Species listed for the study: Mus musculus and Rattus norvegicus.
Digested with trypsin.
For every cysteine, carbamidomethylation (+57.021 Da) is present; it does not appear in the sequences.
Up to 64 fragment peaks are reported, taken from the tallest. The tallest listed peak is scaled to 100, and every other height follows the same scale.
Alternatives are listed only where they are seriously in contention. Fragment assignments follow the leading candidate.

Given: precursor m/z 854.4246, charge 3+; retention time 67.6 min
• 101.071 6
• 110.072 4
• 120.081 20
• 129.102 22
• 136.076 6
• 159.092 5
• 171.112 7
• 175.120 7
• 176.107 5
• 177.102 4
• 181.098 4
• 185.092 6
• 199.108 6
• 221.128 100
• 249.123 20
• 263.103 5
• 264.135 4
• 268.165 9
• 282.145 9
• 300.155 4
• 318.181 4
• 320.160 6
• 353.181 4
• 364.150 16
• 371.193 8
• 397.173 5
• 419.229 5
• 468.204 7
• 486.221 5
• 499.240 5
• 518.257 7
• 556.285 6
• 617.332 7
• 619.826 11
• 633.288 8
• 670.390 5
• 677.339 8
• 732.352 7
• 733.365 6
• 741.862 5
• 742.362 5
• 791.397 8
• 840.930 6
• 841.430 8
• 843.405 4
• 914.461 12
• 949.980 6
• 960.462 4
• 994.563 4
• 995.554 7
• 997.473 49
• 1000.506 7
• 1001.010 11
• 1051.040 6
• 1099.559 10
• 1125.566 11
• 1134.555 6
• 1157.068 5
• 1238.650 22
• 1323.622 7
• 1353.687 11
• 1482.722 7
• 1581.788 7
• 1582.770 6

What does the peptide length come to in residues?
It has 22 residues.

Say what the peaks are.
y1+ (175.120), y4+ (556.285), y8+ (997.473), y8++ (499.240), y9+ (1125.566), y10+ (1238.650), y10++ (619.826), y11+ (1353.687), y11++ (677.339), y12+ (1482.722), y12++ (741.862), y13+ (1581.788), y13++ (791.397), y14++ (840.930), y15++ (914.461), y16++ (949.980), y17++ (1000.506), y18++ (1051.040), y19++ (1099.559), y20++ (1157.068), b2+ (249.123), b3+ (364.150), b12+ (1323.622), a2+ (221.128), internal PT-CO (171.112), internal PT-H2O (181.098), internal PT (199.108), internal FD (263.103), internal PTT-H2O (282.145), internal PTT (300.155), internal AFV (318.181), internal TAF (320.160), internal PTTA (371.193), internal TAFV (419.229), internal PTTAF (518.257), internal PTTAFV (617.332), imm. F (120.081), imm. Y (136.076), y12++ isotope (742.362), y14++ isotope (841.430), y17++ isotope (1001.010)

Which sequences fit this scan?
TFDPTTAFVVEDLKPNTEYAFR (confidence 99%)

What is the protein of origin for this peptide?
Receptor-type tyrosine-protein phosphatase S (Ptprs, B0V2N1, Mus musculus), residues 559 to 580 (not unique: other genes encoding it, 4).

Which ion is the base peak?
The peak at m/z 221.128 is assigned to a2+, which represents the first 2 residues (TF), charge 1+, minus CO.

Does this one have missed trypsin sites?
Missed cleavages: none.

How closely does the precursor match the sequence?
The calculated m/z comes out at 854.4235, for an error of +1.3 ppm.